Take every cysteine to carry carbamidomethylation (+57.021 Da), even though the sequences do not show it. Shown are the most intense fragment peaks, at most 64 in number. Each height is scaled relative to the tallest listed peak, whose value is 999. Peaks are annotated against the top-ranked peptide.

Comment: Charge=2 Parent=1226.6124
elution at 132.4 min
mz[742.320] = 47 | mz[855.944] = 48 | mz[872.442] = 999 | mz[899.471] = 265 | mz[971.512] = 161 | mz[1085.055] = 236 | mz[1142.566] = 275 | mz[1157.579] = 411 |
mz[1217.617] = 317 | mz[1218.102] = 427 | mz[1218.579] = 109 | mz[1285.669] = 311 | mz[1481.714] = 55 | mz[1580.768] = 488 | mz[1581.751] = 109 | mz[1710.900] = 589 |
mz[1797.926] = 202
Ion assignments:
- 872.442: y8
- 971.512: y9
- 1157.579: y11
- 1285.669: y12
- 1710.900: y16
- 855.944: y16 2+
- 1797.926: y17
- 899.471: y17 2+
- 1085.055: y20 2+
- 1142.566: y21 2+
- 742.320: b7
- 1481.714: b14
- 1580.768: b15
- 1217.617: precursor-H2O 2+
- 1218.102: precursor-NH3 2+
Suggested sequence: APDELESPQSIKGEVPGTLEEAR [fairly confident]
Chemical formula: C104H170N28O40; Theoretical neutral mass: 2451.2129 Da; Explained intensity: 96%; Bond coverage: 8 of 22; Source protein: Agglutination protein (tolC, Q88EE6); Location: 219-241; Observed mass: 2451.210 Da; Residues the ladder does not order: A1-P2, E4-E6, P8-I11, G13-E14, P16-R23

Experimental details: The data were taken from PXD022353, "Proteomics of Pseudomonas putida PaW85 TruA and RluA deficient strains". The sample is from Pseudomonas putida KT2440. Sample conditions: strain: PaW85 (KT2440 isogenic); material: whole cells; genotype: wild type; medium: M9 glucose + casamino acids; time: mid-log phase. Proteolysis was carried out with trypsin. For these measurements the instrument was LTQ Orbitrap XL.